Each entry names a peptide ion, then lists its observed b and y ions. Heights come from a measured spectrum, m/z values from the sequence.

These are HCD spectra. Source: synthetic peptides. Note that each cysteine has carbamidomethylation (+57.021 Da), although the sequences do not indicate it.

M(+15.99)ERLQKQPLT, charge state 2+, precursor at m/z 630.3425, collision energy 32
120.066 2 y1
233.150 14 y2
277.085 1 b2
330.202 71 y3
401.716 4 b6++
433.186 6 b3
458.261 7 y4
465.745 27 b7++
492.303 1 y8++
514.271 28 b8++
546.270 5 b4
556.825 39 y9++
570.813 28 b9++
586.356 2 y5
674.329 35 b5
802.424 38 b6
930.483 100 b7

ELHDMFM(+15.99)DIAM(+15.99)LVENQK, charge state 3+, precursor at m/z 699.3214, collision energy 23
147.113 13 y1
275.171 8 y2
365.708 5 y6++
389.214 35 y3
439.226 34 y7++
460.686 7 b7++
474.745 47 y8++
518.199 43 b8++
518.257 51 y4
531.287 3 y9++
574.741 50 b9++
610.260 60 b10++
617.325 95 y5
626.260 5 b5
662.318 8 y11++
683.777 100 b11++
730.409 69 y6
740.319 49 b12++
773.329 7 b6
789.854 18 b13++
854.375 10 b14++
877.445 67 y7
920.364 11 b7
948.482 96 y8
975.426 7 b16++
1035.391 47 b8
1148.475 30 b9
1176.593 2 y10
1219.512 21 b10
1366.548 6 b11

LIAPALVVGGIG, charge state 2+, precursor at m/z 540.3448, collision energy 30
189.123 87 y2
227.175 76 b2
246.145 29 y3
298.213 33 b3
303.166 39 y4
395.265 19 b4
402.235 76 y5
466.302 36 b5
501.303 34 y6
579.386 47 b6
678.455 89 b7
777.523 28 b8
891.566 100 b10

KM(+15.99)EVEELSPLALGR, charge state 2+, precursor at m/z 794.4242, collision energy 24
175.119 11 y1
232.140 32 y2
276.138 30 b2
345.224 24 y3
405.180 19 b3
416.262 17 y4
504.249 40 b4
622.316 2 b11++
626.398 84 y6
633.291 25 b5
678.858 2 b12++
713.430 100 y7
730.377 59 y13++
826.515 63 y8
875.418 38 b7
955.557 60 y9
962.450 28 b8
1084.600 87 y10
1172.587 8 b10
1183.668 37 y11
1243.624 11 b11
1312.711 54 y12
1356.708 11 b12
1413.729 2 b13
1459.746 26 y13

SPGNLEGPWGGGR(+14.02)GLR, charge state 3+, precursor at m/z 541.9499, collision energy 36
175.119 14 y1
185.092 13 b2
242.114 10 b3
343.706 4 y7++
345.224 3 y3
356.156 7 b4
436.746 2 y8++
469.241 3 b5
485.272 15 y9++
513.783 100 y10++
578.305 67 y11++
634.847 38 y12++
686.406 3 y7
691.868 29 y13++
720.379 94 y14++
725.365 2 b15++
768.905 5 y15++

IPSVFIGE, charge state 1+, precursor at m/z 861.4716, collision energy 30
211.144 11 b2
298.176 29 b3
318.166 8 y3
397.245 43 b4
544.313 100 b5
657.397 20 b6
748.388 17 y7

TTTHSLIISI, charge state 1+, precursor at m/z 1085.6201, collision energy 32
441.209 31 b4
528.241 68 b5
641.325 97 b6
754.409 100 b7
782.477 7 y7
867.493 32 b8
954.525 9 b9

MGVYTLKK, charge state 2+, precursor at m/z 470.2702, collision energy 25
147.113 12 y1
189.069 36 b2
275.208 8 y2
288.138 22 b3
326.705 1 y5++
376.239 14 y6++
388.292 4 y3
404.750 18 y7++
451.201 1 b4
489.340 19 y4
552.249 2 b5
652.403 65 y5
665.333 2 b6
751.471 24 y6
793.428 2 b7
808.493 100 y7

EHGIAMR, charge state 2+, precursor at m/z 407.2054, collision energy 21
175.119 7 y1
267.109 44 b2
306.159 5 y2
324.130 6 b3
342.684 34 y6++
377.197 29 y3
437.214 2 b4
508.251 1 b5
547.302 100 y5
639.292 1 b6